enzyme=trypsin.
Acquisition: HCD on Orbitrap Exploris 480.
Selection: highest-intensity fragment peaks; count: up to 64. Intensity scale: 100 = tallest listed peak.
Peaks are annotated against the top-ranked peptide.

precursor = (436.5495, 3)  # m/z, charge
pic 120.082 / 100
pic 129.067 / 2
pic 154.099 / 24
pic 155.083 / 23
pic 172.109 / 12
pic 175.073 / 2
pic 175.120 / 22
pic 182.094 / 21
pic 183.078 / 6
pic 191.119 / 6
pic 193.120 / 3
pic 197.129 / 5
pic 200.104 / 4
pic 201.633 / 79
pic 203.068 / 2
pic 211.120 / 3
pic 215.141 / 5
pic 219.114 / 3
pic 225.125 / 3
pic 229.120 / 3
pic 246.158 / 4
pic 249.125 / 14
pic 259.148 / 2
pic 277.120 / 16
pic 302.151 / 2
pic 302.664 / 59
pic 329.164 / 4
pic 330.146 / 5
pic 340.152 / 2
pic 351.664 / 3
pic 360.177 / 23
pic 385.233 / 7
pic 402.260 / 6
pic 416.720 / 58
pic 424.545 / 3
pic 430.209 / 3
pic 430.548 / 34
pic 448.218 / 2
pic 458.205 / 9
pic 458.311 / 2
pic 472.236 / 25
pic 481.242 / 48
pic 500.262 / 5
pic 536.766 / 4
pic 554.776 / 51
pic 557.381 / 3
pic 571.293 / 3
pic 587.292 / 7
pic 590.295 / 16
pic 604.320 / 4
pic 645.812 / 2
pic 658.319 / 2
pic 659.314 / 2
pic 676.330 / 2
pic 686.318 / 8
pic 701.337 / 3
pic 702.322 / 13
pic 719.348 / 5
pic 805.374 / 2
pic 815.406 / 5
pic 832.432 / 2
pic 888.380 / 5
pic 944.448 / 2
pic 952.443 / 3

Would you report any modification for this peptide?
No.

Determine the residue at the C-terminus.
Residue: arginine (R).

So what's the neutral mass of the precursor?
Taking the proton mass 1.00728 off the m/z and then multiplying by 3 gives 1306.627 Da.

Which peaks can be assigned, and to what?
- 175.120: y1+ +R
- 402.260: y3+ +AR
- 201.633: y3++
- 259.148: y4++ +D
- 604.320: y5+ +S
- 302.664: y5++
- 719.348: y6+ +D
- 360.177: y6++
- 832.432: y7+ +L
- 416.720: y7++
- 481.242: y8++ +E
- 554.776: y9++ +F
- 590.295: y10++ +A
- 200.104: b2+ +QA
- 385.233: y3-NH3+
- 193.120: y3-NH3++
- 500.262: y4-NH3+
- 587.292: y5-NH3+
- 701.337: y6-H2O+
- 702.322: y6-NH3+
- 351.664: y6-NH3++
- 815.406: y7-NH3+
- 944.448: y8-NH3+
- 472.236: y8-H2O++
- 182.094: b2-H2O+
- 183.078: b2-NH3+
- 329.164: b3-H2O+
- 330.146: b3-NH3+
- 458.205: b4-H2O+
- 571.293: b5-H2O+
- 686.318: b6-H2O+
- 888.380: b8-H2O+
- 172.109: a2+
- 430.548: precursor-H2O+++
- 175.073: internal DS-CO
- 191.119: internal AF-CO
- 203.068: internal DS
- 219.114: internal AF
- 229.120: internal LD
- 249.125: internal FE-CO
- 277.120: internal FE
- 430.209: internal SDAR
- 120.082: immonium F

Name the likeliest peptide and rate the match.
QAFELDSDARR 0.99